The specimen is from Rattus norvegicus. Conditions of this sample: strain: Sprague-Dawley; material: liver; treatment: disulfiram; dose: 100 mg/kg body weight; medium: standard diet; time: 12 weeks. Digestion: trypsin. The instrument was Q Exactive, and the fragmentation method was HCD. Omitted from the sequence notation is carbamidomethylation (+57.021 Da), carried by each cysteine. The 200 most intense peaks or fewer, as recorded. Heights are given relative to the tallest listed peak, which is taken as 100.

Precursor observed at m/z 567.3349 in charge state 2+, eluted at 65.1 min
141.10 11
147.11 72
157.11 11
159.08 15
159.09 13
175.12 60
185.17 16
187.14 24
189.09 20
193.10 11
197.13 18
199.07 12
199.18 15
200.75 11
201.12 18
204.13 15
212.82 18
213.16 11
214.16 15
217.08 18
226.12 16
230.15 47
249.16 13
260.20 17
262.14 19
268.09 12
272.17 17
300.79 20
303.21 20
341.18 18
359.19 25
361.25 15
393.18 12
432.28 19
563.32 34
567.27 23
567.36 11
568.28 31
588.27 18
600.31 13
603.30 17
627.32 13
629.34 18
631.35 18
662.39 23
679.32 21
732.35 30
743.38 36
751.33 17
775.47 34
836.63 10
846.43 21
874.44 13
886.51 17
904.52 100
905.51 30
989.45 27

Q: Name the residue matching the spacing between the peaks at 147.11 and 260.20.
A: Gap: 113.09 | Match: leucine or isoleucine (L/I) | Residue mass: 113.08

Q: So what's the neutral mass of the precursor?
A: 1132.655 Da [(m/z − 1.00728) × 2].

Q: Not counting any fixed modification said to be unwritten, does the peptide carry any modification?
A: Nope.

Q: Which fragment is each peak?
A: y1 at 147.11, y2 at 260.20, y3 at 361.25, y4 at 432.28, y5 at 563.32, y6 at 662.39, y7 at 775.47, y8 at 904.52, b2 at 230.15, b3 at 359.19, y8-H2O at 886.51, b3-H2O at 341.18

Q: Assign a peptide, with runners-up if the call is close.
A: TKELVMATLK (secure)
Apparently also in the isolation window: MRDILNMDK (2+), giving y2 at 262.14, y3 at 393.18, b5 at 629.34, b6 at 743.38, b8 at 989.45